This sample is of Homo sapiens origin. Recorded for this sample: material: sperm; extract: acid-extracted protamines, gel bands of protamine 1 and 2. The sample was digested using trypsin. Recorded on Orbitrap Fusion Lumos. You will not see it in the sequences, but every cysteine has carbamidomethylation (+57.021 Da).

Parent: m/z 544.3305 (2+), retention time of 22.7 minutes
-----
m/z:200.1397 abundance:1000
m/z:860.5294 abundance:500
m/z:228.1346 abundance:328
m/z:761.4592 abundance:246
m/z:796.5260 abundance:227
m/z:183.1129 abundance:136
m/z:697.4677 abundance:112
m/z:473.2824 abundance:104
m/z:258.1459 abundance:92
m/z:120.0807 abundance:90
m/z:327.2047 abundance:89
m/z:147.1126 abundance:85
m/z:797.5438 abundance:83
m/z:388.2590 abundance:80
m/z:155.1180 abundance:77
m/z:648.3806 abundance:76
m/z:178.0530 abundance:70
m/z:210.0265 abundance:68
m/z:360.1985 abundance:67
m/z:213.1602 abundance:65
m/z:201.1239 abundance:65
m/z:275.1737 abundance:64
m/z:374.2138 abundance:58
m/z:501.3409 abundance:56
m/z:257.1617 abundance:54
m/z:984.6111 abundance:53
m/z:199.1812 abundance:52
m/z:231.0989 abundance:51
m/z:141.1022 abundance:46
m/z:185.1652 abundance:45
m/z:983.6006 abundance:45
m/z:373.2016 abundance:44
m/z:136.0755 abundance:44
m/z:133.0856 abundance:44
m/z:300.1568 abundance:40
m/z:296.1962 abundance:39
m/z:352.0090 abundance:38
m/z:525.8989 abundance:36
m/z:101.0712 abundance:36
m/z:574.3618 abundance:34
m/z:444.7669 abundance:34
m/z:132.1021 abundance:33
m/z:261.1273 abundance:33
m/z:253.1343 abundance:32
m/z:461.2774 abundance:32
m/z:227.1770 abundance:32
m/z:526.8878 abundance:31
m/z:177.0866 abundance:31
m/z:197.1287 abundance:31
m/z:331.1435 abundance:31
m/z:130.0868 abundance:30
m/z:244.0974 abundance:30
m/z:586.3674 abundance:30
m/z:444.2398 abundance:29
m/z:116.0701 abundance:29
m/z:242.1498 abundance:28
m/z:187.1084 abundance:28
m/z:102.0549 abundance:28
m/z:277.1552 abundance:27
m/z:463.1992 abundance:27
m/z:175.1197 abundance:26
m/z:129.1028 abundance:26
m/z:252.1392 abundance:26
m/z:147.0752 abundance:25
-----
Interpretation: NIVLM(ox)LIQK, probability 99%
PTMs: oxidation on M5
Chemical formula: C49H90N12O13S
Calculated monoisotopic mass: 1086.6471 Da
Share of listed intensity explained: 68%
Bonds covered: 7 of 8
Species: Homo sapiens
Termini: one end was not made by the enzyme
Order not shown by the fragments: N1-I2
Assigned peaks:
- 101.0712: immonium Q
- 129.1028: y1-H2O
- 130.0868: y1-NH3
- 147.1126: y1
- 185.1652: int(IV-CO)
- 199.1812: int(LI-CO)
- 200.1397: a2
- 213.1602: int(IV)
- 227.1770: int(LI)
- 228.1346: b2
- 242.1498: int(IQ)
- 257.1617: y2-H2O
- 258.1459: y2-NH3
- 261.1273: int(LM(ox))
- 275.1737: y2
- 327.2047: b3
- 360.1985: int(VLM(ox))
- 374.2138: int(LM(ox)L)
- 388.2590: y3
- 473.2824: int(IVLM(ox))
- 501.3409: y4
- 648.3806: y5
- 697.4677: y6-CH4SO
- 761.4592: y6
- 796.5260: y7-CH4SO
- 860.5294: y7